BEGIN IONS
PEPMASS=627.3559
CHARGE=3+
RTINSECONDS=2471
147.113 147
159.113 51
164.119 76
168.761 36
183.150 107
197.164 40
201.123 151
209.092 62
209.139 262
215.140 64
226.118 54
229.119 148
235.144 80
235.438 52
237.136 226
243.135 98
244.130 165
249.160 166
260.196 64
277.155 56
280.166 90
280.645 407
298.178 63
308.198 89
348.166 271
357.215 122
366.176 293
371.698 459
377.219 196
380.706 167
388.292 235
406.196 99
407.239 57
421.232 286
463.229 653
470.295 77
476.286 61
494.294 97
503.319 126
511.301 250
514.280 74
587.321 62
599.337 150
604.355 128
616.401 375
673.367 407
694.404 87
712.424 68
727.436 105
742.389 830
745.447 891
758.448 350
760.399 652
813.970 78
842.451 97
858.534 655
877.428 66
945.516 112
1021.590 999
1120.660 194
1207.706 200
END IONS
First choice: HVEPPLSVYLELDKLK, near certain
Calculated mass: 1879.0455 Da; Precursor mass error: +0.2 ppm; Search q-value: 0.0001
Peak labels: 147.113 (y1+), 201.123 (internal LS), 209.139 (a2+), 215.140 (internal LE-CO), 229.119 (internal VE), 237.136 (b2+), 243.135 (internal LE), 244.130 (internal DK), 249.160 (internal YL-CO), 260.196 (y2+), 277.155 (internal YL), 280.166 (internal PLS-H2O), 280.645 (b5++), 298.178 (internal PLS), 308.198 (internal PPL), 348.166 (b3-H2O+), 357.215 (internal LDK), 366.176 (b3+), 371.698 (b7-H2O++), 380.706 (b7++), 388.292 (y3+), 406.196 (internal YLE), 421.232 (b8-H2O++), 463.229 (b4+), 470.295 (internal LDKL), 494.294 (internal PPLSV), 503.319 (y4+), 511.301 (y8++), 604.355 (y10++), 616.401 (y5+), 673.367 (b6+), 727.436 (y6-H2O+), 742.389 (b7-H2O+), 745.447 (y6+), 760.399 (b7+), 858.534 (y7+), 1021.590 (y8+), 1120.660 (y9+), 1207.706 (y10+)

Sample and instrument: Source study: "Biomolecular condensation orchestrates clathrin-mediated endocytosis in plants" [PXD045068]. This one is from Arabidopsis thaliana. Sample conditions: strain: PSB-D; material: cell suspension culture. Enzymatic digestion was performed using trypsin. Instrument: Q Exactive.